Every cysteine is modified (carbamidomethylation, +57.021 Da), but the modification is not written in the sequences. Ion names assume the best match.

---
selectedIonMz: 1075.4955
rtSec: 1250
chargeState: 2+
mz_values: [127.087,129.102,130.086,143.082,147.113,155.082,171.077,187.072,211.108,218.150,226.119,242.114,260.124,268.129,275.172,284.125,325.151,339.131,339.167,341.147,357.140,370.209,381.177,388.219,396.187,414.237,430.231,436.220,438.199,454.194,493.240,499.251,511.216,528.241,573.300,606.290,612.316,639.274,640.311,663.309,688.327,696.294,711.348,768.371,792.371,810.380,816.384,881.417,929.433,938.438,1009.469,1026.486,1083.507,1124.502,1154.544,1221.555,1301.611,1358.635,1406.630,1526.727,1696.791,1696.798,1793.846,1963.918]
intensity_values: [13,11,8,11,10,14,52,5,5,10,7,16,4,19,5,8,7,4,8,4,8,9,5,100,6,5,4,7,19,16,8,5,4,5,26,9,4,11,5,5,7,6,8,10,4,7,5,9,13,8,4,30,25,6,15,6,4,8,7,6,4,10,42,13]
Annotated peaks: 127.087 -> internal GP-CO | 129.102 -> y1-H2O | 130.086 -> y1-NH3 | 143.082 -> internal P[Oxidation]G-CO | 147.113 -> y1 | 155.082 -> internal GP | 171.077 -> internal P[Oxidation]G | 187.072 -> b2 | 211.108 -> internal PP[Oxidation] | 218.150 -> y2 | 226.119 -> internal GPA | 242.114 -> internal QP[Oxidation] | 268.129 -> internal P[Oxidation]GP | 275.172 -> y3 | 325.151 -> internal GPP[Oxidation]G | 339.131 -> b4-H2O | 339.167 -> internal P[Oxidation]GPA | 357.140 -> b4 | 370.209 -> y4-H2O | 381.177 -> internal P[Oxidation]GPP[Oxidation] | 388.219 -> y4 | 396.187 -> internal P[Oxidation]GPAG | 436.220 -> internal PP[Oxidation]GPA | 438.199 -> internal P[Oxidation]GPP[Oxidation]G | 454.194 -> b5 | 493.240 -> internal PP[Oxidation]GPAG | 499.251 -> y5-NH3 | 511.216 -> internal PP[Oxidation]GADG | 573.300 -> y6 | 688.327 -> y7 | 792.371 -> y18++ | 816.384 -> y9 | 929.433 -> y10 | 1026.486 -> y11 | 1083.507 -> y12 | 1124.502 -> b13 | 1154.544 -> y13 | 1221.555 -> b14 | 1301.611 -> y14 | 1358.635 -> y15 | 1526.727 -> y17 | 1696.791 -> y19 | 1793.846 -> y20 | 1963.918 -> y22
Possible peptides:
  GEP[Oxidation]GPP[Oxidation]GPAGFAGPP[Oxidation]GADGQP[Oxidation]GAK: likely
Observed mass: 2148.976 Da

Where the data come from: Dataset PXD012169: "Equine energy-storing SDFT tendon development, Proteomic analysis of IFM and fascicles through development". Source organism: Equus caballus. Experimental condition: material: superficial digital flexor tendon fascicles; time: 1-2 years. Protease used: trypsin. The instrument was Q Exactive.